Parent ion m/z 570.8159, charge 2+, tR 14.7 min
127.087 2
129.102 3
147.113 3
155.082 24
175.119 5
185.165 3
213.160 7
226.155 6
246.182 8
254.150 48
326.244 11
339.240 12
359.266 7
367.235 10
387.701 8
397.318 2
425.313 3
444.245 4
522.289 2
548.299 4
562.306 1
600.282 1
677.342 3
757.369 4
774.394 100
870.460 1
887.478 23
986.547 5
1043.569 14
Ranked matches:
#1 PGVLPENMKR (confident, 99%)
PTMs: none | Formula: C49H85N15O14S | Precursor error: +4.5 ppm | Cleavages seen: 7 of 9 | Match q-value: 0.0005 | Residues whose order the peaks leave open: N7-K9
Marked peaks: 127.087 [a2]; 155.082 [b2]; 175.119 [y1]; 185.165 [VL-CO internal]; 213.160 [VL internal]; 226.155 [a3]; 254.150 [b3]; 339.240 [a4]; 367.235 [b4]; 387.701 [y6 2+]; 444.245 [y7 2+]; 522.289 [y9 2+]; 548.299 [y4]; 562.306 [precursor-NH3 2+]; 600.282 [PENMK internal]; 677.342 [y5]; 757.369 [y6-NH3]; 774.394 [y6]; 870.460 [y7-NH3]; 887.478 [y7]; 986.547 [y8]; 1043.569 [y9]

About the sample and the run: The study covers Nitratidesulfovibrio vulgaris str. Hildenborough and Methanococcus maripaludis S2. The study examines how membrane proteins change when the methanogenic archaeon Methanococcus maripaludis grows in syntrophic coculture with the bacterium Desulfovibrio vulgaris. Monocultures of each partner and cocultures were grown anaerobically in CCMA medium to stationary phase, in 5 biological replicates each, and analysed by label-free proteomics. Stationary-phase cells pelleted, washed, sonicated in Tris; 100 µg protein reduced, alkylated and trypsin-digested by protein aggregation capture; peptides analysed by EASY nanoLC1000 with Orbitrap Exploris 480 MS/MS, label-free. Sample details: treatment: monoculture; material: whole cells; medium: CCMA medium, anaerobic, 37 °C; time: stationary phase. Protease for the digest: trypsin. Spectra were recorded on Orbitrap Exploris 480 using HCD fragmentation.